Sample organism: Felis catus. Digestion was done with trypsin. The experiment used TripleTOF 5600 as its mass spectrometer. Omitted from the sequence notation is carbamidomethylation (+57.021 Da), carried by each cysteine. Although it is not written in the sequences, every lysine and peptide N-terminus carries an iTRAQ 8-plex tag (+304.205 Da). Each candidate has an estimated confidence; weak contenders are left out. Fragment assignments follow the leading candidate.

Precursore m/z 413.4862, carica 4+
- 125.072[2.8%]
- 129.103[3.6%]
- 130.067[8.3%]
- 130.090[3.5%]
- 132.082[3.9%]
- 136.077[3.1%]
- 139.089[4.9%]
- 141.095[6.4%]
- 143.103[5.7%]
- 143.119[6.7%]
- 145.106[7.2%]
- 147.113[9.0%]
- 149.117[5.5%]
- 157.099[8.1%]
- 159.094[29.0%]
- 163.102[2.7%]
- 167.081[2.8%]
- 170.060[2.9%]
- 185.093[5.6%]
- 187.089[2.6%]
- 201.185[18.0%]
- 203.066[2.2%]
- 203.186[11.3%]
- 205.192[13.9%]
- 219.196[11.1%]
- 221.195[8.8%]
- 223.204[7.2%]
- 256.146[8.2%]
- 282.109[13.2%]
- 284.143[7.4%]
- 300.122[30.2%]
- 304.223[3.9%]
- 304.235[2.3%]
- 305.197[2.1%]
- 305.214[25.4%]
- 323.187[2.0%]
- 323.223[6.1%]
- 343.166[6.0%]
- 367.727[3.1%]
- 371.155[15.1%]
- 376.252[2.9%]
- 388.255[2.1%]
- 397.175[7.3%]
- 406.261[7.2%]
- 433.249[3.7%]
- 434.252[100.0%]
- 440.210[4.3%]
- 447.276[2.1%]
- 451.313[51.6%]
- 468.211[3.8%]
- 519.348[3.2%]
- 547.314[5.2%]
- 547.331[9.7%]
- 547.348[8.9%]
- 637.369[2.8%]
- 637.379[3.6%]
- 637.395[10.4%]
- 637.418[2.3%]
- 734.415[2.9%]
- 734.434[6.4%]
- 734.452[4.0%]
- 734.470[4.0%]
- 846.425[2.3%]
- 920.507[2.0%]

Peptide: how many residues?
9 residues in total.

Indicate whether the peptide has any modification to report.
No modifications to list.

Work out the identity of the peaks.
y1+	451.31
y2+	637.40
y3+	734.45
y3++	367.73
y5+	920.51
b1+	434.25
b2+	547.35
a1+	406.26
a2+	519.35
internal-PSDA	371.16
imm(W)	159.09
cleaved tag	305.21

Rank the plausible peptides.
1. EIPSDAPWK | almost certain, 99%

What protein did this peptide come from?
Amine oxidase (MAOB, A0ABI7VS46), residues 130 to 138.

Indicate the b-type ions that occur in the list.
b1 and b2.

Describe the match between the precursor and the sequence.
Theoretical m/z = 413.4882, thus error = -4.9 ppm.